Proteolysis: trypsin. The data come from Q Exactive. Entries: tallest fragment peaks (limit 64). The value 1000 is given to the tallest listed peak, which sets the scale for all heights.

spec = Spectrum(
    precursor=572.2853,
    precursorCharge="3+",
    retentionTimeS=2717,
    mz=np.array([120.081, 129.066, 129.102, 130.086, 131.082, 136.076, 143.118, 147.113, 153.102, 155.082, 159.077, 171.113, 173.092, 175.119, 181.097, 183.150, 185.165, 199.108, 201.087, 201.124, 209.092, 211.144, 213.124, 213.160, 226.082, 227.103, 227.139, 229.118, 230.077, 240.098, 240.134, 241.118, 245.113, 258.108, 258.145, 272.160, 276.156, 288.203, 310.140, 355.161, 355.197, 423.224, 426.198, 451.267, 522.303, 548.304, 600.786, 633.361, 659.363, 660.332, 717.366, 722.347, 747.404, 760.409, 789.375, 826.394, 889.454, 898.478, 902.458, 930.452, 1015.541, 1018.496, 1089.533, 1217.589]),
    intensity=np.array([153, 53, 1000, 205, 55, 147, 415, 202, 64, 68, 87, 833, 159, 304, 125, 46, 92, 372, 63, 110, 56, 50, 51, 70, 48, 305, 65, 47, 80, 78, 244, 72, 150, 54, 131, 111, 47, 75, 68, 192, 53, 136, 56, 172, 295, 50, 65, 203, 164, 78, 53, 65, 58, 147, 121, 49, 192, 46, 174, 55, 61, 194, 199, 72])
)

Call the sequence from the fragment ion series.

The uncharged mass of the precursor at m/z 572.2853 (3+) is 1713.834 Da.

Start at 19.018 (water plus a proton) and follow the y series from the C-terminus:
y1 175.119: +156.101 = R
y2 288.203: +113.084 = L/I
y3 451.267: +163.064 = Y
y4 522.303: +71.036 = A
y5 659.363: +137.060 = H
y6 760.409: +101.046 = T
y7 889.454: +129.045 = E
y8 1018.496: +129.042 = E
y9 1089.533: +71.037 = A
y10 1217.589: +128.056 = Q
From the last y ion to the whole peptide (MH+): 497.25 = a gap that this step does not resolve

Starting from a proton (1.007), the b series reads from the N-terminus:
b2 171.113: +170.106 = a gap that could be A + V, or G + L/I
b3 272.160: +101.047 = T
b ion 826.394: +554.234 = a gap that this step does not resolve

Given the precursor mass, the b ion at 272.160 and the y ion at 1217.589 break bonds that are 226.10 apart: a gap that could be E + P

Result: {170.106}T{226.10}QAEETHAYLR, incomplete where a mass is shown. Any L could be I.

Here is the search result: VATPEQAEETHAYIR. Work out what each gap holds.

170.106 Da is VA, whose residues add up to 170.106.
226.10 Da is PE, whose residues add up to 226.095.
The whole peptide comes to 1713.832 Da, against 1713.834 measured.

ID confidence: 0.99
Ions assigned:
136.076 immonium Y
143.118 a2
153.102 b2-18
171.113 b2
175.119 y1
272.160 b3
288.203 y2
355.161 internal-PEQ
426.198 internal-PEQA
451.267 y3
522.303 y4
600.786 y10-17^2
659.363 y5
722.347 y12^2
760.409 y6
826.394 b8
889.454 y7
1018.496 y8
1089.533 y9
1217.589 y10